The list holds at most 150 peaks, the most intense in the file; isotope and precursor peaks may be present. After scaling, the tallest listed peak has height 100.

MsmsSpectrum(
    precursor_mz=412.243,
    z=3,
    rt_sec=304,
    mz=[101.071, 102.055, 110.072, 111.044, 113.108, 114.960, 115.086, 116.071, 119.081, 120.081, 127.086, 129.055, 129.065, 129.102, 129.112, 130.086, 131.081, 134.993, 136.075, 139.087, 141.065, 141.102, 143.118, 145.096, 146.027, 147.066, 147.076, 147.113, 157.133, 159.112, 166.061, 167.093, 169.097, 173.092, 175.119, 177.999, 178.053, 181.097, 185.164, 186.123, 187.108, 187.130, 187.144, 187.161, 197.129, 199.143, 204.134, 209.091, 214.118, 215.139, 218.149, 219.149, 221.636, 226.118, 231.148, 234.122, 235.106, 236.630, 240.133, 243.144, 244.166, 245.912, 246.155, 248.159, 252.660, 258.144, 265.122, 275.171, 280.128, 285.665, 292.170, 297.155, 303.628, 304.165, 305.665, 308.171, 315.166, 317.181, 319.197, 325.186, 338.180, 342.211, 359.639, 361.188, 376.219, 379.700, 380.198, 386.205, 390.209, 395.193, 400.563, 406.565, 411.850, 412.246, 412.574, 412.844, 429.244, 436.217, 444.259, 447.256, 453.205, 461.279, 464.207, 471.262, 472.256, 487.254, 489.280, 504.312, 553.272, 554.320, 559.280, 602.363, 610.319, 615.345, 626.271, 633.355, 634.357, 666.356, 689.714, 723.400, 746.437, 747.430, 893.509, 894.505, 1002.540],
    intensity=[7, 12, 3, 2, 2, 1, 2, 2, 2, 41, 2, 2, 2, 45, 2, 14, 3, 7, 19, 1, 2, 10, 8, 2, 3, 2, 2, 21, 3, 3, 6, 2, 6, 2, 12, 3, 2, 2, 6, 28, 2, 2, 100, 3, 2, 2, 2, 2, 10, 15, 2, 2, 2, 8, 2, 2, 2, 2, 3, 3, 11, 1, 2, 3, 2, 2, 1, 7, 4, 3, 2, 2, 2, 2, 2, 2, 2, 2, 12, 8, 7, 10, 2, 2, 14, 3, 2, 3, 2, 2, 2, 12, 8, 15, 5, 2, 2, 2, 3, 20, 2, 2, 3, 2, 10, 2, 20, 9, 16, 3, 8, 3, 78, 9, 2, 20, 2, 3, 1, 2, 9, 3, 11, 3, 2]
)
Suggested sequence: KNVFIEK[Carbamidomethyl]ATK 0.70
Matched peaks: 102.06 [immonium E], 116.07 [y2-NH3^2], 120.08 [immonium F], 129.10 [y1-H2O], 130.09 [y1-NH3], 147.11 [y1], 226.12 [b2-NH3], 236.63 [b4-NH3^2], 243.14 [b2], 248.16 [y2], 252.66 [y4^2], 308.17 [y5-H2O^2], 317.18 [y5^2], 319.20 [y3], 325.19 [b3-NH3], 342.21 [b3], 361.19 [int NVF], 386.21 [int EK[Carbamidomethyl]A], 406.57 [prec-NH3^3], 447.26 [y7^2], 472.26 [b4-NH3], 489.28 [b4], 504.31 [y4], 602.36 [b5], 615.35 [y5-H2O], 633.36 [y5], 634.36 [y5 isotope], 746.44 [y6], 893.51 [y7], 894.51 [y7 isotope]

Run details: The study's record names Dictyostelium discoideum and Salmonella enterica subsp. enterica serovar Typhimurium str. 14028S. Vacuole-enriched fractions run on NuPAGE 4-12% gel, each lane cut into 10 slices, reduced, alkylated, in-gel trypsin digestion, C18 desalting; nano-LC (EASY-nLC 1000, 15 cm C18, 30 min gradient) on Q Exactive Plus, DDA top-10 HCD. The sample: fraction: gel slice 7. Enzyme: trypsin. Peptides were fragmented with HCD.